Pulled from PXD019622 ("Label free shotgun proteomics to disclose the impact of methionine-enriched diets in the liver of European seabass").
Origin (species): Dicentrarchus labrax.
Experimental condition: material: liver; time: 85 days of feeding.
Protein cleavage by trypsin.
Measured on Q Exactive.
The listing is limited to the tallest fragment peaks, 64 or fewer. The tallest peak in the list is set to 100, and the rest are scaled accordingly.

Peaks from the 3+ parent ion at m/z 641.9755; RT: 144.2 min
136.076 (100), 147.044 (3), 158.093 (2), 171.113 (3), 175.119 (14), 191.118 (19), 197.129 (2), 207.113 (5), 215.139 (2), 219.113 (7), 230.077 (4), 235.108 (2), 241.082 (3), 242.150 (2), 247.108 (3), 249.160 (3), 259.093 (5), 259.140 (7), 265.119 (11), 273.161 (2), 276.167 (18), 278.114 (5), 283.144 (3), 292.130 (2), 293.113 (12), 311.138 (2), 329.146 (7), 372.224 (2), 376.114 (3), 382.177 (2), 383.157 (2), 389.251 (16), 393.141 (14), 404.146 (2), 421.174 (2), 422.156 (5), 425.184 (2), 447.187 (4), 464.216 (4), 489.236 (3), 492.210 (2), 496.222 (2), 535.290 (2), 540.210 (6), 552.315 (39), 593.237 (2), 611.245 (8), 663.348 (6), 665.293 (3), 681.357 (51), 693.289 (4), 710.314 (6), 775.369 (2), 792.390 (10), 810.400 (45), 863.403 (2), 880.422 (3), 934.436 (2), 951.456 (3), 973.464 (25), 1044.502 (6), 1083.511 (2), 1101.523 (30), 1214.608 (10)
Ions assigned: 175.119 y1, 276.167 y2, 389.251 y3, 552.315 y4, 681.357 y5, 810.400 y6, 973.464 y7, 1044.502 y8, 1101.523 y9, 1214.608 y10, 219.113 b2, 382.177 b3, 496.222 b4, 611.245 b5, 710.314 b6, 880.422 b8, 951.456 b9, 158.093 y1-NH3, 259.140 y2-NH3, 372.224 y3-NH3, 535.290 y4-NH3, 663.348 y5-H2O, 792.390 y6-H2O, 1083.511 y9-H2O, 593.237 b5-H2O, 693.289 b6-NH3, 863.403 b8-NH3, 934.436 b9-NH3, 191.118 a2, 171.113 LG internal, 197.129 IT-H2O internal, 207.113 AY-CO internal, 215.139 IT internal, 230.077 ND internal, 235.108 AY internal, 241.082 EE-H2O internal, 242.150 LGA internal, 259.093 EE internal, 265.119 YE-CO internal, 278.114 YN internal, 283.144 FY-CO internal, 292.130 GAY internal, 293.113 YE internal, 311.138 FY internal, 329.146 NDV internal, 393.141 YND internal, 404.146 YEE-H2O internal, 421.174 GAYE internal, 422.156 YEE internal, 425.184 FYN internal, 492.210 YNDV internal, 540.210 FYND internal, 136.076 Imm-Y
Peptide candidates: {"AFYNDVLGAYEEYITR": "99%"}
Precursor mass error: -0.2 ppm
Intensity explained: 95%
Backbone bonds with an ion: 14 of 15
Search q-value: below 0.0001
From protein: Ornithine aminotransferase (oat, A0A8C4DZL8)
Organism: Dicentrarchus labrax
Observed mass: 1922.905 Da